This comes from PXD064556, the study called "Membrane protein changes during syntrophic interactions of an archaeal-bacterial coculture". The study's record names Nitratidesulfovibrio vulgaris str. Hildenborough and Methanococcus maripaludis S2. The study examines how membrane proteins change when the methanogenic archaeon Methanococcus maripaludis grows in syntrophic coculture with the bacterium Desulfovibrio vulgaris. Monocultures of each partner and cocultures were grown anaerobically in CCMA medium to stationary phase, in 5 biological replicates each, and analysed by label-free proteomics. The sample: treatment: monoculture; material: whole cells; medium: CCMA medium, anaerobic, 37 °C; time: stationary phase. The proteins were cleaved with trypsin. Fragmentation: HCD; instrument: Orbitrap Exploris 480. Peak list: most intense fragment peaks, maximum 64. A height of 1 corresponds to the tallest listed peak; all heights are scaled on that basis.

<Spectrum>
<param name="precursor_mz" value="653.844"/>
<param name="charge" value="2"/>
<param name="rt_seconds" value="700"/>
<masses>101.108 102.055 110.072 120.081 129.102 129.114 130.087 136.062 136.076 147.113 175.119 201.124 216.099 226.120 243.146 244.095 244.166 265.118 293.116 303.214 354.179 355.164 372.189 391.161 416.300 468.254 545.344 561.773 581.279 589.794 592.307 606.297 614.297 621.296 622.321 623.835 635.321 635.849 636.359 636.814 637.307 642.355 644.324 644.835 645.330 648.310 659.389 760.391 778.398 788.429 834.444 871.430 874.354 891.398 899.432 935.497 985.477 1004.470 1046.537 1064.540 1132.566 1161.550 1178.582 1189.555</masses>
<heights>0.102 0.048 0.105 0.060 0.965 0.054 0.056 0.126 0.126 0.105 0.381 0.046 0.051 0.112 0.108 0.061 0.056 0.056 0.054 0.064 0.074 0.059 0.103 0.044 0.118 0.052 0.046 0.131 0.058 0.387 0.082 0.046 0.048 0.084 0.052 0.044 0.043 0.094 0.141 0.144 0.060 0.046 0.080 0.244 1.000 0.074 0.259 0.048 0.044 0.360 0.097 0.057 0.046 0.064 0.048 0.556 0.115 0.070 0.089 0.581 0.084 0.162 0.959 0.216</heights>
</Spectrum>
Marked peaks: 101.108 a(1); 102.055 Imm-E; 120.081 Imm-F; 129.114 Imm-R; 175.119 y(1); 216.099 NE-28 internal; 226.120 b(2)-17; 243.146 b(2); 244.095 NE internal; 303.214 y(2); 354.179 b(3)-18; 355.164 b(3)-17; 372.189 b(3); 391.161 NEF internal; 416.300 y(3); 468.254 y(7)^2+; 545.344 y(4); 581.279 y(9)-17^2+; 589.794 y(9)^2+; 642.355 y(5)-17; 644.835 precursor-18^2+; 645.330 precursor-17^2+; 659.389 y(5); 788.429 y(6); 874.354 b(7)-17; 935.497 y(7); 1004.470 b(8); 1046.537 y(8)-18; 1064.540 y(8); 1132.566 b(9); 1161.550 y(9)-17; 1178.582 y(9)
Ranked matches:
#1 KNEFENEIKR (0.99)
Mods: none; Chemical formula: C56H91N17O19; Theoretical neutral mass: 1305.6677 Da; Matched intensity: 65%; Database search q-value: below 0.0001; From protein: Chromosome partition protein Smc (smc1, Q6LXF4); Species: Methanococcus maripaludis; Neutral mass: 1305.673 Da; Order not shown by the fragments: none